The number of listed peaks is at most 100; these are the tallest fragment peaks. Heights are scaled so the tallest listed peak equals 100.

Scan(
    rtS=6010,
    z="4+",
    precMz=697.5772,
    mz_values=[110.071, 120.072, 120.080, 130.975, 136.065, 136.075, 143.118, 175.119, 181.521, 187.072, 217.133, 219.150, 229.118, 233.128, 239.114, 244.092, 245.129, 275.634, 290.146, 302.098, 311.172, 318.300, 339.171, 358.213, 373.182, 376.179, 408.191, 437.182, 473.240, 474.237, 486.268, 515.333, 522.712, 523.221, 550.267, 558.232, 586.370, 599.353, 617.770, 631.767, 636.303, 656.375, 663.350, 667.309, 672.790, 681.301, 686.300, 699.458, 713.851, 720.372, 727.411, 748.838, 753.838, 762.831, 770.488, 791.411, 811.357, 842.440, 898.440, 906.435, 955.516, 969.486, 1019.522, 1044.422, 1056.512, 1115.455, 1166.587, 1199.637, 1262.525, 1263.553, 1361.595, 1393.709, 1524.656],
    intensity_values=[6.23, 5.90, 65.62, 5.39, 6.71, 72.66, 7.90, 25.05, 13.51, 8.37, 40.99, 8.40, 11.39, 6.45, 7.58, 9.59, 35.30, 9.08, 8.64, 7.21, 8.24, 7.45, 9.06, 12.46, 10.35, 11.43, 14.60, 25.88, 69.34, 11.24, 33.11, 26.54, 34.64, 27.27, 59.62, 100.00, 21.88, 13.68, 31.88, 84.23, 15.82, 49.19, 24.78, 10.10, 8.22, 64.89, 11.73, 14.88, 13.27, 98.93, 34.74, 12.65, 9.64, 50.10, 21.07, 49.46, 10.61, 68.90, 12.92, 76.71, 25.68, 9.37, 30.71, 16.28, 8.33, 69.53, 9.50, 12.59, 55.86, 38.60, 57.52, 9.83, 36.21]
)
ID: THHFYQDDAFVYPFLDAGLLM[Oxidation]DR, 99%
Chemical formula: C129H179N31O37S; Error: -0.1 ppm; Backbone bonds with an ion: 17 of 22; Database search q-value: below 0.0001; Protein match: N-acetylgalactosaminide beta-1,3-galactosyltransferase (TGME49_239752, S8FAQ9); Organism: Toxoplasma gondii; Measured neutral mass: 2786.280 Da; Order not shown by the fragments: T1-H2, H3-Y5, Q6-D8
Peak labels: immonium H at 110.071 | immonium F at 120.080 | immonium Y at 136.075 | y1 at 175.119 | int(DA) at 187.072 | int(PF-28) at 217.133 | int(LD) at 229.118 | b2 at 239.114 | int(QD) at 244.092 | int(PF) at 245.129 | y4^2 at 275.634 | y2 at 290.146 | int(DDA) at 302.098 | int(PFL) at 358.213 | y3-64 at 373.182 | int(YPF) at 408.191 | y3 at 437.182 | int(PFLD) at 473.240 | y4-64 at 486.268 | b8^2 at 522.712 | y4 at 550.267 | b9^2 at 558.232 | y5-64 at 599.353 | b10^2 at 631.767 | y6-64 at 656.375 | y5 at 663.350 | b11-17^2 at 672.790 | b11^2 at 681.301 | b5 at 686.300 | y12^2 at 713.851 | y6 at 720.372 | y7-64 at 727.411 | b12^2 at 762.831 | y7 at 791.411 | b13^2 at 811.357 | y8-64 at 842.440 | y8 at 906.435 | y9-64 at 955.516 | y9 at 1019.522 | b8 at 1044.422 | b9 at 1115.455 | y10 at 1166.587 | y11-64 at 1199.637 | b10 at 1262.525 | b11 at 1361.595 | b12 at 1524.656

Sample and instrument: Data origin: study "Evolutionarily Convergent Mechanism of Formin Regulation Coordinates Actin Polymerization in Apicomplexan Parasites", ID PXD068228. Organism of origin: Toxoplasma gondii ME49. Sample conditions: strain: ME49; extract: in-gel tryptic digest. Digestion enzyme: trypsin. Instrument = Orbitrap Eclipse.